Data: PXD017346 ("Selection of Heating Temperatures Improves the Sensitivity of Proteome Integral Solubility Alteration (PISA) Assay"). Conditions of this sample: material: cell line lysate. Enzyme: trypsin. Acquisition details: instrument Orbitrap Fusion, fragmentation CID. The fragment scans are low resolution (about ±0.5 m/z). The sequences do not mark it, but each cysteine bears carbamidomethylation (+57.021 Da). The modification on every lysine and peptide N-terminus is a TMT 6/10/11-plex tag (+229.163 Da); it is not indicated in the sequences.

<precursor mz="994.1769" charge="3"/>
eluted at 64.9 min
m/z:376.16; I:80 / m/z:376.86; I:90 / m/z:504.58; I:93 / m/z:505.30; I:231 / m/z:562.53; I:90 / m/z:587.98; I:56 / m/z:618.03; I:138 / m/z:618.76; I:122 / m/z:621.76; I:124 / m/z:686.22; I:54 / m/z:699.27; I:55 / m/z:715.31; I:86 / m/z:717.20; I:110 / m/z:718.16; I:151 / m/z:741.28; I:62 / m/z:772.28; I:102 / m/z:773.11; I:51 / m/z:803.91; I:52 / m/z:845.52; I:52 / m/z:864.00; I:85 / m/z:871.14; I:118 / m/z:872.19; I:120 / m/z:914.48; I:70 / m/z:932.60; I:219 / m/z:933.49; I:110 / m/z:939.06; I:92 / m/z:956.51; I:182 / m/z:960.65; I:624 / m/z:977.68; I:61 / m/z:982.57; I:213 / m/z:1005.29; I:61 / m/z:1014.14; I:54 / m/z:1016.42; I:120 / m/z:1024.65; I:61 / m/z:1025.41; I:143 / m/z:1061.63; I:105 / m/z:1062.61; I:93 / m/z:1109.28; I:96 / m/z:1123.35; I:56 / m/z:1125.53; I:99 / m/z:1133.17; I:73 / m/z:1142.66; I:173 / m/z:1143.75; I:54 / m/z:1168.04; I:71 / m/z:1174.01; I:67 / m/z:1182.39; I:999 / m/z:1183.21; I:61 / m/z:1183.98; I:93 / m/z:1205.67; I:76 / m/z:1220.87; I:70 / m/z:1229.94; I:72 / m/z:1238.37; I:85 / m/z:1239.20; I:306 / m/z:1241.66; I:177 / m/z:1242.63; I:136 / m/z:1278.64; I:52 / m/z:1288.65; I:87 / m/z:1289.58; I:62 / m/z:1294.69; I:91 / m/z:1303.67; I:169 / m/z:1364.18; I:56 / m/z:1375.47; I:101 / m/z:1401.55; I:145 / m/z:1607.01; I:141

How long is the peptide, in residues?
Length: 23 residues.

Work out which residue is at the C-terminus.
K (lysine).

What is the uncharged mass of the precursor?
2979.509 Da, i.e. (m/z − 1.00728) × 3.

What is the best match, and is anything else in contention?
AEGDLGPSWVCGFSNLESQVLEK (confidence 0.99)

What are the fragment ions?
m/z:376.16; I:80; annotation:y1+ / m/z:376.86; I:90; annotation:n/a / m/z:504.58; I:93; annotation:n/a / m/z:505.30; I:231; annotation:y2+ / m/z:562.53; I:90; annotation:n/a / m/z:587.98; I:56; annotation:y8++ / m/z:618.03; I:138; annotation:n/a / m/z:618.76; I:122; annotation:n/a / m/z:621.76; I:124; annotation:n/a / m/z:686.22; I:54; annotation:n/a / m/z:699.27; I:55; annotation:n/a / m/z:715.31; I:86; annotation:b5+ / m/z:717.20; I:110; annotation:n/a / m/z:718.16; I:151; annotation:n/a / m/z:741.28; I:62; annotation:n/a / m/z:772.28; I:102; annotation:b6+ / m/z:773.11; I:51; annotation:b6+ isotope / m/z:803.91; I:52; annotation:n/a / m/z:845.52; I:52; annotation:y5+ / m/z:864.00; I:85; annotation:n/a / m/z:871.14; I:118; annotation:n/a / m/z:872.19; I:120; annotation:n/a / m/z:914.48; I:70; annotation:y6-H2O+ / m/z:932.60; I:219; annotation:y6+ / m/z:933.49; I:110; annotation:y6+ isotope / m/z:939.06; I:92; annotation:n/a / m/z:956.51; I:182; annotation:b8+ / m/z:960.65; I:624; annotation:b16++ / m/z:977.68; I:61; annotation:n/a / m/z:982.57; I:213; annotation:n/a / m/z:1005.29; I:61; annotation:n/a / m/z:1014.14; I:54; annotation:n/a / m/z:1016.42; I:120; annotation:n/a / m/z:1024.65; I:61; annotation:n/a / m/z:1025.41; I:143; annotation:b17++ / m/z:1061.63; I:105; annotation:y7+ / m/z:1062.61; I:93; annotation:n/a / m/z:1109.28; I:96; annotation:n/a / m/z:1123.35; I:56; annotation:n/a / m/z:1125.53; I:99; annotation:n/a / m/z:1133.17; I:73; annotation:n/a / m/z:1142.66; I:173; annotation:b9+ / m/z:1143.75; I:54; annotation:b9+ isotope / m/z:1168.04; I:71; annotation:n/a / m/z:1174.01; I:67; annotation:n/a / m/z:1182.39; I:999; annotation:b20++ / m/z:1183.21; I:61; annotation:n/a / m/z:1183.98; I:93; annotation:n/a / m/z:1205.67; I:76; annotation:n/a / m/z:1220.87; I:70; annotation:n/a / m/z:1229.94; I:72; annotation:n/a / m/z:1238.37; I:85; annotation:n/a / m/z:1239.20; I:306; annotation:n/a / m/z:1241.66; I:177; annotation:b10+ / m/z:1242.63; I:136; annotation:b10+ isotope / m/z:1278.64; I:52; annotation:n/a / m/z:1288.65; I:87; annotation:y9+ / m/z:1289.58; I:62; annotation:y9+ isotope / m/z:1294.69; I:91; annotation:n/a / m/z:1303.67; I:169; annotation:n/a / m/z:1364.18; I:56; annotation:n/a / m/z:1375.47; I:101; annotation:n/a / m/z:1401.55; I:145; annotation:b11+ / m/z:1607.01; I:141; annotation:n/a

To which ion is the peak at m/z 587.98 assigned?
The ion at m/z 587.98 is y8++, corresponding to the last 8 residues (LESQVLEK), charge 2+.